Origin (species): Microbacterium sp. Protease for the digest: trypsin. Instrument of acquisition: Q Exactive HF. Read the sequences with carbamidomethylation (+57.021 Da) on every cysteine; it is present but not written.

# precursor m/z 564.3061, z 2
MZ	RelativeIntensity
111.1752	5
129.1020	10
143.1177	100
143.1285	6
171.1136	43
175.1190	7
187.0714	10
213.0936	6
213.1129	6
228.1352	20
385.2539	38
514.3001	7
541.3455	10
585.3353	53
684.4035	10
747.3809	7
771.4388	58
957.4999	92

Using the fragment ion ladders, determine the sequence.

Precursor m/z = 564.3061, charge = 2+, neutral mass = 1126.598 Da.

y-ion ladder, read starting at the C-terminus, from H2O plus a proton (19.018):
y1 175.1190: +156.1012 = R
y3 385.2539: +210.1349 = a gap that fits L/I + P (order open)
y4 514.3001: +129.0462 = E
y5 585.3353: +71.0352 = A
y6 684.4035: +99.0682 = V
y7 771.4388: +87.0353 = S
y 957.4999: +186.0611 = a gap that fits W, or A + D, or E + G (order open)
From the last y ion to the whole peptide (MH+): 170.11 = a gap that fits A + V, or G + L/I (order open)

The b series is read from the N-terminus and starts from a proton (1.007):
b2 171.1136: +170.1063 = a gap that fits A + V, or G + L/I (order open)
b3 228.1352: +57.0216 = G

b 228.1352 plus y 771.4388 differs from the neutral mass plus two protons by 129.04 = E

So far the sequence reads [170.1063]GESVAE[210.1349]R, with masses in place of the unread parts.

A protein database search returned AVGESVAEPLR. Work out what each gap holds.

- AV: calculated 170.106, observed 170.1063
- PL: calculated 210.137, observed 210.1349
Calculated mass 1126.598 Da; observed 1126.598 Da.

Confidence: 0.99
Peaks accounted for:
143.1177: a_2
957.4999: y_9
771.4388: y_7
585.3353: y_5
171.1136: b_2
385.2539: y_3
228.1352: b_3
187.0714: internal-GE
684.4035: y_6
514.3001: y_4
175.1190: y_1